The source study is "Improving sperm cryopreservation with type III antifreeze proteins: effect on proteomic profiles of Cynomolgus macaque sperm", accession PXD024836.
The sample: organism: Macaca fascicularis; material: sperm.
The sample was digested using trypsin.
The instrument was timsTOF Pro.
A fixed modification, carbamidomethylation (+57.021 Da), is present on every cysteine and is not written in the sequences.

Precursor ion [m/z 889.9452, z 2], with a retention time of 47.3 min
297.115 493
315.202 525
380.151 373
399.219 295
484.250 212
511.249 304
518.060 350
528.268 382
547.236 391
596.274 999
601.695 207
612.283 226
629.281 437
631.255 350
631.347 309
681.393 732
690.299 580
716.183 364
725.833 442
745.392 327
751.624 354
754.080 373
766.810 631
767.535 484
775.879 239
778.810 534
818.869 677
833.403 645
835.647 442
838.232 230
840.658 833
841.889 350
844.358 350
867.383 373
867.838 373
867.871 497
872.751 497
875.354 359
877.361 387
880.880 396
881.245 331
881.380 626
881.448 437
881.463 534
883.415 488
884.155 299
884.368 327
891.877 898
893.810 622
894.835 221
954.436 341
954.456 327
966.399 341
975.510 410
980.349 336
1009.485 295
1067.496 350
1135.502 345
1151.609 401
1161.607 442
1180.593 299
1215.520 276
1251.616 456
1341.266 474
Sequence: LPTSEALLDYQCQIK
Confidence: 0.90
Also possible: none
Modifications: only the fixed ones; Molecular formula: C78H127N19O26S; Precursor neutral mass: 1777.876 Da; Order taken from the database: P2-S4, D9-K15
Peak identities: 399.219 = b4, 528.268 = b5, 725.833 = y12-NH3²⁺, 775.879 = y13-H2O²⁺, 833.403 = y14²⁺, 881.448 = precursor-NH3²⁺, 954.436 = y7, 1067.496 = y8, 1180.593 = y9, 1251.616 = y10